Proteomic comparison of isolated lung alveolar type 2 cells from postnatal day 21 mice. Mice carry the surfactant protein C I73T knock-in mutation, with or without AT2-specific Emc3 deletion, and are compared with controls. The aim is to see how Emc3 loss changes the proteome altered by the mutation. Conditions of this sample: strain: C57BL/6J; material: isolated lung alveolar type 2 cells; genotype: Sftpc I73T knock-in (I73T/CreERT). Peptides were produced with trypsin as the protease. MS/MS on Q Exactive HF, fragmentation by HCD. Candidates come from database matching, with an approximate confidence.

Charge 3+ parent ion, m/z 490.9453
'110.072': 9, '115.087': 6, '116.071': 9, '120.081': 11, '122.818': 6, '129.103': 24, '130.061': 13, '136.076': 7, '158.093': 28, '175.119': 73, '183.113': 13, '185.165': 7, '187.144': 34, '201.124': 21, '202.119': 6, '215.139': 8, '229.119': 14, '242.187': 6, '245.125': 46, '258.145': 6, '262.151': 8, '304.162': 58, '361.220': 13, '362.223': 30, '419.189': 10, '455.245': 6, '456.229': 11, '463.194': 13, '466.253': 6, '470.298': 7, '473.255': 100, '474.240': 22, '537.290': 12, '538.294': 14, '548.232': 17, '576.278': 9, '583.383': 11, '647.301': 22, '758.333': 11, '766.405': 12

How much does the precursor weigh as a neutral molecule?
The neutral mass is 1469.814 Da, from (m/z − 1.00728) × 3.

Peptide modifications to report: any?
The answer is no.

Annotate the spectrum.
175.12 y1
304.16 y2
419.19 y3
548.23 y4
647.30 y5
242.19 b2
470.30 b4
583.38 b5
158.09 y1-17
758.33 y6-17

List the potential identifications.
LKEVLLQVEDER
ID confidence: 99%
Competing matches: n/a